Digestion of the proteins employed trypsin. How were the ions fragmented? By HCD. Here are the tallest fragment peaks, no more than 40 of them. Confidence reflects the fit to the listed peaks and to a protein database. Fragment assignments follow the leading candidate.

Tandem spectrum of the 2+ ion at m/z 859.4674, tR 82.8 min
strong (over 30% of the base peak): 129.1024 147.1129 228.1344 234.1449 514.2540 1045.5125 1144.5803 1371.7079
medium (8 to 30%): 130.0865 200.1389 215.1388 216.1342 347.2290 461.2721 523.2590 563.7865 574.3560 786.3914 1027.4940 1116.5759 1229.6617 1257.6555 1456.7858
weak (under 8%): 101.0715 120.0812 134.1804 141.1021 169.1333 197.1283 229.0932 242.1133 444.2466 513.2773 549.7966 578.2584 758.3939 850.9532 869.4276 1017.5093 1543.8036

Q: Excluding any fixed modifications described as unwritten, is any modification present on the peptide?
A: Yes. What should be reported: carbamidomethylation on C5.

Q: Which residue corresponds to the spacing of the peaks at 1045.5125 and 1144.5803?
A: gap=99.0678; residue=valine (V); residue mass=99.0684

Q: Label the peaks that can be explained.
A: 147.1129 (y1+), 234.1449 (y2+), 347.2290 (y3+), 461.2721 (y4+), 574.3560 (y5+), 513.2773 (b4+), 786.3914 (b6+), 1045.5125 (b9+), 523.2590 (b9++), 1144.5803 (b10+), 1257.6555 (b11+), 1371.7079 (b12+), 129.1024 (y1-H2O+), 130.0865 (y1-NH3+), 216.1342 (y2-H2O+), 444.2466 (y4-NH3+), 869.4276 (b7-H2O+), 1027.4940 (b9-H2O+), 514.2540 (b9-H2O++), 563.7865 (b10-H2O++), 215.1388 (a2+), 758.3939 (a6+), 1017.5093 (a9+), 1116.5759 (a10+), 1229.6617 (a11+), 850.9532 (precursor-NH3++), 200.1389 (int(IN-CO)), 228.1344 (int(IN))

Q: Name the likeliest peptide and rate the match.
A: EINRC[+57.0215]ITGTVLNISK - 99%

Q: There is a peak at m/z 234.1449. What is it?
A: The peak at m/z 234.1449 belongs to y2+, i.e. the last 2 residues (SK), charge 1+.

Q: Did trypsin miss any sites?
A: The chain stayed uncut after R4, which makes 1.

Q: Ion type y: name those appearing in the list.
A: y1, y2, y3, y4 and y5.

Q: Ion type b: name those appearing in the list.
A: b4, b6, b9, b10, b11 and b12.